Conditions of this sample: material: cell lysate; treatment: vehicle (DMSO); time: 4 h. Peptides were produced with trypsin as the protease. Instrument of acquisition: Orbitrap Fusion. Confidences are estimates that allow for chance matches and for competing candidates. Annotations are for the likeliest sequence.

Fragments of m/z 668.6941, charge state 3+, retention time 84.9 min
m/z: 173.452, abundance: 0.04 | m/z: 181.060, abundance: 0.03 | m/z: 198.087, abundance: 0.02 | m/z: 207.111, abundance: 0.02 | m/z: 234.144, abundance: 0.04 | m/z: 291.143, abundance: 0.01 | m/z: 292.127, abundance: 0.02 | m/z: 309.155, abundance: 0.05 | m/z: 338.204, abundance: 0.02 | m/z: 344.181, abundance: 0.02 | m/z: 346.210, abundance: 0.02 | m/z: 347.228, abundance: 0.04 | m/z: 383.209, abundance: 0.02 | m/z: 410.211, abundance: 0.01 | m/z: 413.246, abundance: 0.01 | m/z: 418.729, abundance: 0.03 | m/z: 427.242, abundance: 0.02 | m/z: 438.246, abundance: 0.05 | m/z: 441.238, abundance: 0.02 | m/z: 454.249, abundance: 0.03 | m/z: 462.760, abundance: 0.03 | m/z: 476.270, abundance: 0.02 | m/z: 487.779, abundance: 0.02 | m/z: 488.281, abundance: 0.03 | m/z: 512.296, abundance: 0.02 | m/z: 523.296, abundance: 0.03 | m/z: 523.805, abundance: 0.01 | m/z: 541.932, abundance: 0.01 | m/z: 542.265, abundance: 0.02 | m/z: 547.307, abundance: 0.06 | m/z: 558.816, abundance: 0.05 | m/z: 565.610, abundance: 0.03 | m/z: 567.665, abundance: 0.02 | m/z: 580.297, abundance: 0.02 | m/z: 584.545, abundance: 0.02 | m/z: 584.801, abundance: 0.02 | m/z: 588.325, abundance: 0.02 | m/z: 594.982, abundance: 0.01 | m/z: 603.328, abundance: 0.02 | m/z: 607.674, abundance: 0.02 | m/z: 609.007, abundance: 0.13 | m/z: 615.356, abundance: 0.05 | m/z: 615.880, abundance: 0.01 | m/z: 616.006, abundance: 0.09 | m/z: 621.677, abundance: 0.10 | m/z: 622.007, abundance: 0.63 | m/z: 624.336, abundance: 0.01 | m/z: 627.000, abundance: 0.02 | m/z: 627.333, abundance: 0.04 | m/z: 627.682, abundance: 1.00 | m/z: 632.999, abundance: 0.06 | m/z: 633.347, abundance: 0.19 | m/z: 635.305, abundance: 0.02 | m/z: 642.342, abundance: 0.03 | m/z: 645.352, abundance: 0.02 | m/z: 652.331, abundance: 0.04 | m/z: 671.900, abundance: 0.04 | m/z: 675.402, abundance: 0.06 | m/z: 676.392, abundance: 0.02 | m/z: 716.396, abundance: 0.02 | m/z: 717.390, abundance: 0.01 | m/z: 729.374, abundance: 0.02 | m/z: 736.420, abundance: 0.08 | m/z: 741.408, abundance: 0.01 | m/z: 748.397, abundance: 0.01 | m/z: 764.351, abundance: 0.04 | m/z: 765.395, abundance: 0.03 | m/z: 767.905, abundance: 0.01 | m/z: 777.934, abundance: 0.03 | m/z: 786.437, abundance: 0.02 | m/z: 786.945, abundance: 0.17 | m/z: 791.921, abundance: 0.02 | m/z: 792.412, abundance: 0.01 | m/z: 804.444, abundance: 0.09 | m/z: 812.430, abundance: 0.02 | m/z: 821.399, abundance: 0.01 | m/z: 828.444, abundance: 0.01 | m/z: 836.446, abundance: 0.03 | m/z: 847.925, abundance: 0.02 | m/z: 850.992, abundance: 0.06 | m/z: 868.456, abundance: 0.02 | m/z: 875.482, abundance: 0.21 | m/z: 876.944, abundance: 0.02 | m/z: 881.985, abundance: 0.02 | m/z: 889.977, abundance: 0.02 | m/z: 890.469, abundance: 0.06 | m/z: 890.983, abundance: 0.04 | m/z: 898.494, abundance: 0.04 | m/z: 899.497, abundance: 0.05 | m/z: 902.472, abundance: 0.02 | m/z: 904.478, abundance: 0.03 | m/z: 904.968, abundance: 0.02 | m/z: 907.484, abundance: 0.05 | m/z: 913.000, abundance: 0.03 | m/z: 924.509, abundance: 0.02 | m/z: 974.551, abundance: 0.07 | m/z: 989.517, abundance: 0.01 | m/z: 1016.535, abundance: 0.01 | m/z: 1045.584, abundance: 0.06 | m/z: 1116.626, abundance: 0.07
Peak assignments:
234.144 → y2
338.204 → y6++
344.181 → internal TEL
347.228 → y3
438.246 → y8++
476.270 → y4
487.779 → y9++
488.281 → y9++ M+1
523.296 → y10++
547.307 → y5
558.816 → y11++
567.665 → y16+++
615.356 → y12++
671.900 → y13++
675.402 → y6
736.420 → y14++
777.934 → y15-H2O++
786.437 → y7-H2O
786.945 → y15++
804.444 → y7
850.992 → y16++
875.482 → y8
899.497 → y17-NH3++
974.551 → y9
1045.584 → y10
1116.626 → y11
Assignment: (+42.01)-M(+15.99)NKTELIAAVAEKAELSK
Confidence: 0.98
Modified residues: acetylation on the N-terminus and oxidation on M1
Formula: C86H150N22O30S
Calculated mass: 2003.0609 Da
Mass error: -0.2 ppm
Matched intensity: 28%
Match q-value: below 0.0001
Observed mass: 2003.060 Da